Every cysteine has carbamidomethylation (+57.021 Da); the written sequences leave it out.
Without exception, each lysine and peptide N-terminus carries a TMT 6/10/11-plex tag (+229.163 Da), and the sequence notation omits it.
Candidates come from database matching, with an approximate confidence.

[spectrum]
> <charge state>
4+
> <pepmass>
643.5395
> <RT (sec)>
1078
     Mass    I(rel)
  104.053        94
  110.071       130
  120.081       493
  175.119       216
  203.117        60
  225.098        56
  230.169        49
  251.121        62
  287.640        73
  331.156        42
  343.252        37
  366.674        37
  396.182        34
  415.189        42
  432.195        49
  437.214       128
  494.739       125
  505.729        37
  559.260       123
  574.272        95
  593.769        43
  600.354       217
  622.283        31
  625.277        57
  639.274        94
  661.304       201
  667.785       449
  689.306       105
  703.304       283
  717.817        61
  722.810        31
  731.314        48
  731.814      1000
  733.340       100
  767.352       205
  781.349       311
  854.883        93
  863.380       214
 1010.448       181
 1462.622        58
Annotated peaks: y1 +R (175.119), y3 +FD (437.214), y4 +H (574.272), y4 2+ (287.640), y5 +S (661.304), y5 2+ (331.156), y6 2+ +A (366.674), y7 +M (863.380), y7 2+ (432.195), y8 +F (1010.448), y8 2+ (505.729), b6 2+ (494.739), b7 2+ +E (559.260), b8 2+ +C (639.274), b9 2+ +G (667.785), b10 2+ +A (703.304), b11 +G (1462.622), b11 2+ (731.814), b12 2+ +V (781.349), b13 2+ +F (854.883), b11-H2O 2+ (722.810), internal SH (225.098), M immonium (104.053), H immonium (110.071), F immonium (120.081), cleaved tag (230.169)
First choice: RECPSEECGAGVFMASHFDR
ID confidence: secure, 99%
Elemental formula: C104[13C]4H164N31[15N]O35S3
Monoisotopic mass: 2570.1304 Da
Precursor error: -0.6 ppm
Intensity explained: 81%
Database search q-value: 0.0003
Taxon: Gallus gallus
Observed mass: 2570.129 Da
Stretches of unproven order: R1-E6, F18-D19

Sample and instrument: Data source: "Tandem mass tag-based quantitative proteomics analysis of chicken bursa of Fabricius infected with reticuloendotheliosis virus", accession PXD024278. Sample: Gallus gallus. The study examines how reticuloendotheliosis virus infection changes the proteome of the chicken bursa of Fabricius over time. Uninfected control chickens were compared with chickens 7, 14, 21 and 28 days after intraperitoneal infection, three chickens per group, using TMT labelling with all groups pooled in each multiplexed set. Conditions of this sample: strain: specific-pathogen-free chicken; material: bursa of Fabricius; fraction: 5. Proteins were digested with trypsin. Run on Q Exactive Plus, fragmented with HCD.